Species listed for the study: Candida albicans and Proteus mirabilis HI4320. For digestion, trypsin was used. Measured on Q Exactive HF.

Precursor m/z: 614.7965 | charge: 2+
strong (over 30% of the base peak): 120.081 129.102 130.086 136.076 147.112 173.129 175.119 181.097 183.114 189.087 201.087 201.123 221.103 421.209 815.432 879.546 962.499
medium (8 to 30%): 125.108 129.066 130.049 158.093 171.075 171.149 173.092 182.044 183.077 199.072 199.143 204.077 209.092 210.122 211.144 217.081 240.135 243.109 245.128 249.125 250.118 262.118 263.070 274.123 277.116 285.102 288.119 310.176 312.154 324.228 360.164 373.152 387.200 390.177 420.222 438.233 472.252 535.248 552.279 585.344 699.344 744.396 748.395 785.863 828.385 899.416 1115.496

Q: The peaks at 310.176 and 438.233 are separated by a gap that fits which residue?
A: The gap is 128.057, which matches glutamine (Q), residue mass 128.059.

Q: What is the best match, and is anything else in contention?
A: LSEAEFNQYK (confidence 0.99)

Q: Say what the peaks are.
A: imm. F 120.081; y1-18 129.102; y1-17 130.086; imm. Y 136.076; y1 147.112; a2 173.129; b2-18 183.114; b2 201.123; int. SEA 288.119; y2 310.176; b3-18 312.154; int. FNQ 390.177; y3-18 420.222; y3-17 421.209; y3 438.233; y4-17 535.248; y4 552.279; y5 699.344; y6 828.385; y7 899.416; y9 1115.496

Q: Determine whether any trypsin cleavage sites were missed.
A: It has none.

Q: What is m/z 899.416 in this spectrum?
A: Peak m/z 899.416 -> y7: the last 7 residues (AEFNQYK), charge 1+.

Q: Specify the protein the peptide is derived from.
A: Protease 3 (ptrA, B4F2F8, Proteus mirabilis), residues 847 to 856.